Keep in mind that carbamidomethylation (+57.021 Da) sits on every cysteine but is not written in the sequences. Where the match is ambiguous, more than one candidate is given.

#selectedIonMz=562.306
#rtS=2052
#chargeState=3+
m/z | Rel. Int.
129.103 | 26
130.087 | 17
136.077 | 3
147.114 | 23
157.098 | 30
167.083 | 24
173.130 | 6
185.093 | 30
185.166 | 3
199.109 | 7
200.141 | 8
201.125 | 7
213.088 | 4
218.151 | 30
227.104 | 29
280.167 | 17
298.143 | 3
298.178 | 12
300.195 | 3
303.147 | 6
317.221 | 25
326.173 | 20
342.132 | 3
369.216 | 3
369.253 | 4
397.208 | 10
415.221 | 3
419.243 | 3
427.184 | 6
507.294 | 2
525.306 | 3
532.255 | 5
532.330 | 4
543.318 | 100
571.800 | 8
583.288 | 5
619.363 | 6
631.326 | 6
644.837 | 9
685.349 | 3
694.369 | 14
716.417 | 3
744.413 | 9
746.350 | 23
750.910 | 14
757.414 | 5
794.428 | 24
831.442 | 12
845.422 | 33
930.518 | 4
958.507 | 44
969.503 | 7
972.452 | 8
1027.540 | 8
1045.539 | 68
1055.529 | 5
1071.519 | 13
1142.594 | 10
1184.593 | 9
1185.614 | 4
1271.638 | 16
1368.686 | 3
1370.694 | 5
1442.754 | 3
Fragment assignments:
147.114 → y1
218.151 → y2
317.221 → y3
543.318 → y5
757.414 → y7
969.503 → y9
644.837 → y11++
694.369 → y12++
750.910 → y13++
794.428 → y14++
185.093 → b2
298.178 → b3
716.417 → b6
1142.594 → b10
571.800 → b10++
1368.686 → b12
129.103 → y1-H2O
130.087 → y1-NH3
200.141 → y2-H2O
201.125 → y2-NH3
300.195 → y3-NH3
525.306 → y5-H2O
1271.638 → y11-NH3
1370.694 → y12-NH3
167.083 → b2-H2O
280.167 → b3-H2O
157.098 → a2
199.109 → int PE-CO
213.088 → int PD
227.104 → int PE
326.173 → int PEV
342.132 → int DPE
419.243 → int VYR
427.184 → int PDVD
532.255 → int YRPD
532.330 → int LVYR
136.077 → Imm-Y
Best hit: PSLVYRPDVDPEVAK
Reliability: confident, 99%
Chemical formula: C76H121N19O24
Matched intensity: 65%
Bonds covered: 10 of 14
Protein match: Inositol oxygenase (MIOX, Q9UGB7)
Measured neutral mass: 1683.896 Da
Stretches of unproven order: Y5-R6, P7-D8, V9-D10, P11-E12

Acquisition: The sample derives from Homo sapiens. Tandem mass spectra were obtained by HCD.